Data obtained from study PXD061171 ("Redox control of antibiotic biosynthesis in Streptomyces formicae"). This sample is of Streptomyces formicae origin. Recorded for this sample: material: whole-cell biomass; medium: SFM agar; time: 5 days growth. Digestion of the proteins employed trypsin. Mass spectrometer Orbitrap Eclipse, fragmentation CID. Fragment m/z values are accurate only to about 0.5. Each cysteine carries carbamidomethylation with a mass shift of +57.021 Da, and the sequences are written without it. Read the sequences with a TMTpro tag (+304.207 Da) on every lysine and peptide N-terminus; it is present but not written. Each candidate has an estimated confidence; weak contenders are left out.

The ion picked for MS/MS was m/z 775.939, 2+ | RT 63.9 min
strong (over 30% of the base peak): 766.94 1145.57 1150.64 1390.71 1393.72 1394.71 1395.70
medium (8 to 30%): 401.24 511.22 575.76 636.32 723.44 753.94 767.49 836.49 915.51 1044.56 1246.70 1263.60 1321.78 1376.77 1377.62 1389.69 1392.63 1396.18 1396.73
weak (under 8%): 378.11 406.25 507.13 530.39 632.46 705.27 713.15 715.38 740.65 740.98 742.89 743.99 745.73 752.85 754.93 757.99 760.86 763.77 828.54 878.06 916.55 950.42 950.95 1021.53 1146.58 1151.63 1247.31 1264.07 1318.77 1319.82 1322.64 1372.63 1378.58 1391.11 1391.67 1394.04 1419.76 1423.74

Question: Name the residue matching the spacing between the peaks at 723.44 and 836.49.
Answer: The residue mass of leucine or isoleucine (L/I) is 113.08, which matches the gap of 113.05.

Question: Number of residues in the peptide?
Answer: The peptide has 11 residues.

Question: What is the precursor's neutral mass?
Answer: Applying (m/z − 1.00728) × 2 yields 1549.863 Da.

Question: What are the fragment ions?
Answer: 401.24 -> y3 | 406.25 -> b1 | 530.39 -> y4 | 636.32 -> b3 | 705.27 -> b4-H2O | 715.38 -> y6 | 723.44 -> b4 | 766.94 -> precursor-H2O^2 | 828.54 -> y7 | 836.49 -> b5 | 915.51 -> y8 | 916.55 -> y8 M+1 | 950.42 -> b6 | 1021.53 -> b7 | 1044.56 -> y9 | 1145.57 -> y10 | 1146.58 -> y10 M+1 | 1150.64 -> b8 | 1151.63 -> b8 M+1 | 1246.70 -> b9-NH3 | 1263.60 -> b9 | 1376.77 -> b10 | 1377.62 -> b10 M+1

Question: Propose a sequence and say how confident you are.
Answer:
#1 TTESINAELIR (0.99)

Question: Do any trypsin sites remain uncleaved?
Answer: No, none.

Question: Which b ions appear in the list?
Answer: b1, b3, b4, b5, b6, b7, b8, b9 and b10.